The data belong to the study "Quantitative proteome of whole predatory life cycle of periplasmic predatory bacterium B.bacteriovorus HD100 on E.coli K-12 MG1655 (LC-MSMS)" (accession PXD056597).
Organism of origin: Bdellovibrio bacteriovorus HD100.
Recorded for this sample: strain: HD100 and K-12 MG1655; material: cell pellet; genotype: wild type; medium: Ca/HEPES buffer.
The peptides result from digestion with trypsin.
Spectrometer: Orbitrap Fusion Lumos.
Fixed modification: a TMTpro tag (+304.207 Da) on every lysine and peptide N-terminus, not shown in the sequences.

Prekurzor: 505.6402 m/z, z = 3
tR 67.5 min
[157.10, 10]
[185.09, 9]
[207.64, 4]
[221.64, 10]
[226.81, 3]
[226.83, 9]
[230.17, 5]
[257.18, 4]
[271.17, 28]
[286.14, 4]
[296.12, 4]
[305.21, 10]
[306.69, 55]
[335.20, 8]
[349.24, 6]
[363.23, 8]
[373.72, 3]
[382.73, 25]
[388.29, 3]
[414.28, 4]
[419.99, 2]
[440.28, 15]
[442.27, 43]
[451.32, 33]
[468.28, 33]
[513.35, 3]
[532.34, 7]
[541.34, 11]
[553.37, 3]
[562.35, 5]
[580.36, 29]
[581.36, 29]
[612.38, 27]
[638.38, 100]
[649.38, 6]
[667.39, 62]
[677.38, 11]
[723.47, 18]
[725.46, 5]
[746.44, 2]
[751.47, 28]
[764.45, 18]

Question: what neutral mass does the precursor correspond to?
1513.899 Da, found by subtracting 1.00728 from the m/z and multiplying the difference by 3.

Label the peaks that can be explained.
638.38 (b3); 667.39 (y3); 468.28 (b1); 451.32 (y1); 581.36 (b2); 580.36 (y2); 751.47 (b4); 382.73 (y4++); 723.47 (a4); 764.45 (y4); 440.28 (a1); 157.10 (int. PS-CO); 305.21 (tag ion); 185.09 (int. PS); 649.38 (y3-H2O); 562.35 (y2-H2O); 553.37 (a2); 373.72 (y4-H2O++); 746.44 (y4-H2O)

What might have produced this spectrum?
YLGLPSEK (0.99)

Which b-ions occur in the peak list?
b1, b2, b3 and b4.